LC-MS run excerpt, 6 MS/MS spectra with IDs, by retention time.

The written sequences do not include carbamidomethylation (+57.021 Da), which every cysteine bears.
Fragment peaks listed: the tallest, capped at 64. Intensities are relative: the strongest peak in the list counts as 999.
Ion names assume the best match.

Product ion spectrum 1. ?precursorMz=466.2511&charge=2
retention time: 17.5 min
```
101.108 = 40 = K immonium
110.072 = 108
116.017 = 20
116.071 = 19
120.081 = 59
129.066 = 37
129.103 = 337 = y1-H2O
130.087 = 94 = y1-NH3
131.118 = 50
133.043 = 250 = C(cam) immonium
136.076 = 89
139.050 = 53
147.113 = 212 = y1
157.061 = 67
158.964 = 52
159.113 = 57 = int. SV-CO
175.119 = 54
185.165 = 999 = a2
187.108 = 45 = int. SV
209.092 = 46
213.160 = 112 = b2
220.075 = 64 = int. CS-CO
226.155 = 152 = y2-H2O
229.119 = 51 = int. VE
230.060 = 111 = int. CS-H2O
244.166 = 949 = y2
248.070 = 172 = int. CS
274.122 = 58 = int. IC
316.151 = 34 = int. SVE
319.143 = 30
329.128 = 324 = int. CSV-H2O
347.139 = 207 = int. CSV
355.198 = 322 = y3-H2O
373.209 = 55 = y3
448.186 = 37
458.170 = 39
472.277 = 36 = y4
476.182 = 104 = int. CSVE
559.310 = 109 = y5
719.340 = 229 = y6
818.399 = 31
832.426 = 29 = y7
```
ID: VICSVEPK - 0.99
Calculated monoisotopic mass: 930.4845 Da

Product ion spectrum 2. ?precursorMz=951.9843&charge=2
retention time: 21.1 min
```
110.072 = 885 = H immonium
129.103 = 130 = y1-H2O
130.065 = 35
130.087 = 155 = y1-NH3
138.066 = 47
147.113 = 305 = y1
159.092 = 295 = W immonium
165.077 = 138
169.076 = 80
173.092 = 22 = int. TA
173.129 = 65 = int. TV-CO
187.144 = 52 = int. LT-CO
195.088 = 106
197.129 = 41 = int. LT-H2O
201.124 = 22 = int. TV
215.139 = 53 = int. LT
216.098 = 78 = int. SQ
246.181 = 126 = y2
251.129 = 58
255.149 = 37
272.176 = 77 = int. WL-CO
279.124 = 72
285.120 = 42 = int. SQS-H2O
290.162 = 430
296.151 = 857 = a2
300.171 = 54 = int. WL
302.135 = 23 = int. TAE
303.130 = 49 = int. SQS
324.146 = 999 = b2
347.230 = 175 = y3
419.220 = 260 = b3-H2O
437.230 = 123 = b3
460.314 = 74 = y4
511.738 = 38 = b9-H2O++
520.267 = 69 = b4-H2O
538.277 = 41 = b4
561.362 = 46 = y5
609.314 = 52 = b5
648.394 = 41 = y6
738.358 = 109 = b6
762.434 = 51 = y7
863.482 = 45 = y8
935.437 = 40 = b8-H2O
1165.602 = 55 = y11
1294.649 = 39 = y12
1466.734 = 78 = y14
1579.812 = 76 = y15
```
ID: HWLTAESQSTNSTITVK - 0.99
Calculated monoisotopic mass: 1901.9483 Da

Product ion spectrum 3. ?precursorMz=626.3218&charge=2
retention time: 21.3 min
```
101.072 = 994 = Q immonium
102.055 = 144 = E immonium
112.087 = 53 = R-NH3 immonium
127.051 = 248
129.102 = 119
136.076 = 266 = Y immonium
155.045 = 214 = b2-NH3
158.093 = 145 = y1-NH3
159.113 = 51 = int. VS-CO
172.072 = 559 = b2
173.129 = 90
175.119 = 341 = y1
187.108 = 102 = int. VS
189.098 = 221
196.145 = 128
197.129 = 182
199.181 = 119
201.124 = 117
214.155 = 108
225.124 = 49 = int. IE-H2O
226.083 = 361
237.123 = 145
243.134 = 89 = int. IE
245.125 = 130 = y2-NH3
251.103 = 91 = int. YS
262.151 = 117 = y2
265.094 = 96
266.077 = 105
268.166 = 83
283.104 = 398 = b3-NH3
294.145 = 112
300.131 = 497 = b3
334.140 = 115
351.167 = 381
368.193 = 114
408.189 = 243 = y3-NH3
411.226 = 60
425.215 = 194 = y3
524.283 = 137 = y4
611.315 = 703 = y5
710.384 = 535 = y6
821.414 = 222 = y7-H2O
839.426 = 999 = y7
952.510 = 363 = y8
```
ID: GNQIEVSVYSR - 0.99
Calculated monoisotopic mass: 1250.6255 Da

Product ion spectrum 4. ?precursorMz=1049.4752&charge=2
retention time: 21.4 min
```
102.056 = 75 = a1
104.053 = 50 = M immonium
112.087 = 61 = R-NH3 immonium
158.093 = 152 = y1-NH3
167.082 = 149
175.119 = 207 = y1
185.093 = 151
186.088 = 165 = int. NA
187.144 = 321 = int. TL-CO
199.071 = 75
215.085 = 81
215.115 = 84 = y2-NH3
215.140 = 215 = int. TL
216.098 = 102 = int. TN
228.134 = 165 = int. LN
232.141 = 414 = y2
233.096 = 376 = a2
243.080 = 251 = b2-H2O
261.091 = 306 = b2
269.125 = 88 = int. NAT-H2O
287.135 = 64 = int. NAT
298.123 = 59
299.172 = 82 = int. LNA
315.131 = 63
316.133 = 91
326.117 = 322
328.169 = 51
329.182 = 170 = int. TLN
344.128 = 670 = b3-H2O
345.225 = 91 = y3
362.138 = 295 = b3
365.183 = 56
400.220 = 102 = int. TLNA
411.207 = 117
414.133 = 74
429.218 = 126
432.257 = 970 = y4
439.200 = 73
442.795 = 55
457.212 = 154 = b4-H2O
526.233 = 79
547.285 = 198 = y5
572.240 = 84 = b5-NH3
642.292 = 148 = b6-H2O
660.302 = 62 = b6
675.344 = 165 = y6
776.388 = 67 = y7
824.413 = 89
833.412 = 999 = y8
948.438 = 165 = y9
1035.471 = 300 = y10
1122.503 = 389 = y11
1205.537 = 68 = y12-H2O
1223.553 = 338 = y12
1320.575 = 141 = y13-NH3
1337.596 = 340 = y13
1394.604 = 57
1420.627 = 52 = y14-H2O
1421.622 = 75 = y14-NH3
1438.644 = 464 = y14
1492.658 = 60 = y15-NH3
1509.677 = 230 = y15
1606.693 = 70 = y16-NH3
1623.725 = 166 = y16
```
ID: EMTLNATNTSSDGTQDSIGR - 0.99
Calculated monoisotopic mass: 2096.9280 Da

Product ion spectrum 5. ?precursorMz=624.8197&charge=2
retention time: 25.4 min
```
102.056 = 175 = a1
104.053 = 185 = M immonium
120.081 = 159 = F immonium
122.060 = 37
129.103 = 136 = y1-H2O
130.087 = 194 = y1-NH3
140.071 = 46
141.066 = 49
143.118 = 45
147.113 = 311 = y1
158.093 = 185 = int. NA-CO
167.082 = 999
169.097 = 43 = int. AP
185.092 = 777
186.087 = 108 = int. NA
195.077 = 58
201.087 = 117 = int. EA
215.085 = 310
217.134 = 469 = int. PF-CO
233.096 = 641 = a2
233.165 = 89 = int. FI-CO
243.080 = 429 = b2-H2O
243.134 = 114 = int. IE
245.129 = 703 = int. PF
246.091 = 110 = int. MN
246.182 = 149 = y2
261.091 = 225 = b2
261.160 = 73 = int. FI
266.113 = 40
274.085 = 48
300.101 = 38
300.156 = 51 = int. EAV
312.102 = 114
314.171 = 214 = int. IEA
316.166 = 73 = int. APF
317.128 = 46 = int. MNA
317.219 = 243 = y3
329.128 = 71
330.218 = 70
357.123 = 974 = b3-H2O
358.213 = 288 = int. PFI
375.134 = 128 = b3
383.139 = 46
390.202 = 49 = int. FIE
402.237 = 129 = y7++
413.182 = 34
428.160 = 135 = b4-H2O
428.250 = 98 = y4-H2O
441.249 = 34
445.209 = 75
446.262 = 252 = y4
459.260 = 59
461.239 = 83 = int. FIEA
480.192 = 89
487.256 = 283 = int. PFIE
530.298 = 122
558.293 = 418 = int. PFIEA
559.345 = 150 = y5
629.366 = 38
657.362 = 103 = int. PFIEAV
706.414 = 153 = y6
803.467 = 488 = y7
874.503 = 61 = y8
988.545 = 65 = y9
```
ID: EMNAPFIEAVK - 0.99
Calculated monoisotopic mass: 1247.6220 Da

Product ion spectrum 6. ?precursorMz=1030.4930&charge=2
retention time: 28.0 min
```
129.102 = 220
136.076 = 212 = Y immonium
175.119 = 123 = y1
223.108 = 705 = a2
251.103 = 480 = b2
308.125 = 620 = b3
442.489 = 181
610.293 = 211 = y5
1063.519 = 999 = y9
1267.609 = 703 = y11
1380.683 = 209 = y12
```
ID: SYGVDGTLGFPINEYNSAR - 0.90
Calculated monoisotopic mass: 2058.9647 Da

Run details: The peptides result from digestion with trypsin. Measurements were performed with Q Exactive as the instrument.